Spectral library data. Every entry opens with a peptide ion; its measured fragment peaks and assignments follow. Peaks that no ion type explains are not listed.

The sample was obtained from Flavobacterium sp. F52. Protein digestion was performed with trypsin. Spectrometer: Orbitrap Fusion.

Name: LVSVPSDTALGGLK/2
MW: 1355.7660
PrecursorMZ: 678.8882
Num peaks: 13
282.18 13 b3-H2O
300.19 10 b3
381.25 12 b4-H2O
479.76 25 y10^2
487.32 4 y5
529.30 3 y11^2
558.36 3 y6
659.40 7 y7
670.37 7 prec-NH3^2
861.46 10 y9
958.52 100 y10
1057.58 4 y11
1144.62 18 y12
Reliability: firm

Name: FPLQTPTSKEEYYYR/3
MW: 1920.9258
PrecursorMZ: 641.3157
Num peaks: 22
338.18 8 y2
358.21 12 b3
486.27 21 b4
501.24 13 y3
559.94 6 y13^3
569.27 9 y8^2
587.32 8 b5
592.29 100 y14^3
619.78 12 y9^2
635.31 31 prec-H2O^3
664.31 18 y4
668.31 53 y10^2
718.84 33 y11^2
773.86 9 y12-H2O^2
774.36 24 y12-NH3^2
782.86 34 y12^2
793.35 17 y5
830.40 12 y13-H2O^2
839.41 41 y13^2
839.91 50 y13^2 13C
887.93 30 y14^2
922.39 22 y6
Reliability: firm